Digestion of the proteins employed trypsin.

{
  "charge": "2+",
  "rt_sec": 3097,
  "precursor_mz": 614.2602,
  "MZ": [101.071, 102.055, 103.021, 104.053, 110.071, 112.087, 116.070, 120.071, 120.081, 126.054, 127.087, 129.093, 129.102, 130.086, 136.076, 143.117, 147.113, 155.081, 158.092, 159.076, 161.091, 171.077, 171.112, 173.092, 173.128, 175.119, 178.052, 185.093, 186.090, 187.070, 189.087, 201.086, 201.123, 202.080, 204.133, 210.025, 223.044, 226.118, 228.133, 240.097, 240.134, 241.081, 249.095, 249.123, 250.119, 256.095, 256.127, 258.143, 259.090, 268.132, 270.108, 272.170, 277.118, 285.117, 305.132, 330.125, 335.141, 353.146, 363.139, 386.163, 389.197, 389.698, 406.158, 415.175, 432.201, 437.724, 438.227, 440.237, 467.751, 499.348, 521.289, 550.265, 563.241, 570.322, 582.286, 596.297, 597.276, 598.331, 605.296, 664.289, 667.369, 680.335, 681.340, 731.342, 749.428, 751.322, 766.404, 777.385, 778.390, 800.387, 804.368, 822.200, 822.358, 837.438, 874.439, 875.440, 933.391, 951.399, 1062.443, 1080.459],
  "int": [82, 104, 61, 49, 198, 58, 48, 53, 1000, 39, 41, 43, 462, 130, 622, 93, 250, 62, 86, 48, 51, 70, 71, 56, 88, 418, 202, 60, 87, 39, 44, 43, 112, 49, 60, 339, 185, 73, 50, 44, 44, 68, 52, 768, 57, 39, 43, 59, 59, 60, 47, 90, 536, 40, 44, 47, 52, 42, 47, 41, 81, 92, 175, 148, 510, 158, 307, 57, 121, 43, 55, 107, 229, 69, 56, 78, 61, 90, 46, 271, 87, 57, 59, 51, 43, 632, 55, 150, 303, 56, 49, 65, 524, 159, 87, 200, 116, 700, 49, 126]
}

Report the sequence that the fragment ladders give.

From precursor m/z 614.2602 and charge 2+, the neutral mass comes to 1226.506 Da.

y series (read from the C-terminus; start 19.018, water plus a proton):
y1 175.119: +156.101 = R
y3 432.201: +257.082 = a mass that would fit C(+57.02) + P, or E + Q
y4 563.241: +131.040 = M
y5 664.289: +101.048 = T
y6 751.322: +87.033 = S
y7 822.358: +71.036 = A
y8 951.399: +129.041 = E
Spacing between the final y ion and MH+: 276.11 = a mass that would fit E + F

b ladder from the N-terminus, baseline proton = 1.007:
b2 277.118: +276.111 = a mass that would fit E + F
b3 406.158: +129.040 = E

Sequence with mass gaps: {276.111}EASTM{257.082}R.

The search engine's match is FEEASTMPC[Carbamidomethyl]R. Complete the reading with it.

Gap 276.111 -> FE (276.111)
Gap 257.082 -> PC[Carbamidomethyl] (257.083)
Calculated mass 1226.506 Da; observed 1226.506 Da.

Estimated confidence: 99%
Peak labels: 102.055 = E immonium; 104.053 = M immonium; 112.087 = R-NH3 immonium; 120.081 = F immonium; 158.092 = y1-NH3; 159.076 = internal AS; 161.091 = internal ST-CO; 171.077 = internal ST-H2O; 173.092 = internal EA-CO; 175.119 = y1; 189.087 = internal ST; 201.086 = internal EA; 241.081 = internal EE-H2O; 249.123 = a2; 259.090 = internal EE; 277.118 = b2; 406.158 = b3; 415.175 = y3-NH3; 432.201 = y3; 563.241 = y4; 664.289 = y5; 751.322 = y6; 822.358 = y7; 933.391 = y8-H2O; 951.399 = y8